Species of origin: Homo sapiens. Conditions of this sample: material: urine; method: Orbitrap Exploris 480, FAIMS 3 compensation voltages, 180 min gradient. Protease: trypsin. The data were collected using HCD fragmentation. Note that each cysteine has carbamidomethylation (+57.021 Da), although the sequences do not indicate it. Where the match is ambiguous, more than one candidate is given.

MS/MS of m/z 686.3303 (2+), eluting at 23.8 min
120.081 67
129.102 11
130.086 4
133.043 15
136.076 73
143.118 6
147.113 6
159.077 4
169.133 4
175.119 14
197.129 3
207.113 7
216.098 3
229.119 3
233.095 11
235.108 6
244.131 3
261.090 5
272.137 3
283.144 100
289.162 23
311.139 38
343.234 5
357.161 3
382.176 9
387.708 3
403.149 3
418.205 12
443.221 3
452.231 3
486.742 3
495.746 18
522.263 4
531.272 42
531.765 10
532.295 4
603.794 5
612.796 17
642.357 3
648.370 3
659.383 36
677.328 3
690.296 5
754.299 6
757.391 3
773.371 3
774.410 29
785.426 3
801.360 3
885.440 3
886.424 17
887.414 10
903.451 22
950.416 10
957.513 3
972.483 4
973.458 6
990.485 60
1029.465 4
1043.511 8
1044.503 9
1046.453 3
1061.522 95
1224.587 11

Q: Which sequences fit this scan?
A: FYASEDKLENR (prob. 0.99)

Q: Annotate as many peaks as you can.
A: 120.081 is F immonium; 136.076 is Y immonium; 159.077 is internal AS; 175.119 is y1; 207.113 is internal YA-28; 235.108 is internal YA; 244.131 is internal DK; 272.137 is y2-17; 283.144 is a2; 289.162 is y2; 311.139 is b2; 382.176 is b3; 387.708 is y6^2+; 403.149 is internal ASED; 418.205 is y3; 443.221 is y7-18^2+; 452.231 is y7^2+; 486.742 is y8-18^2+; 495.746 is y8^2+; 522.263 is y9-18^2+; 603.794 is y10-18^2+; 612.796 is y10^2+; 642.357 is y5-17; 659.383 is y5; 677.328 is p-18^2+; 774.410 is y6; 885.440 is y7-18; 886.424 is y7-17; 903.451 is y7; 972.483 is y8-18; 973.458 is y8-17; 990.485 is y8; 1043.511 is y9-18; 1044.503 is y9-17; 1061.522 is y9; 1224.587 is y10

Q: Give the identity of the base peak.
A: The identity of the m/z 283.144 peak is a2: the first 2 residues (FY), charge 1+, minus CO.

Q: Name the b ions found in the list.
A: b2 and b3.

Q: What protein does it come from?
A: Betaine--homocysteine S-methyltransferase 1 (BHMT, Q93088), residues 76 to 86.

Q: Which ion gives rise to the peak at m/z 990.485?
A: The ion y8 gives the peak at m/z 990.485; it corresponds to the last 8 residues (SEDKLENR), charge 1+.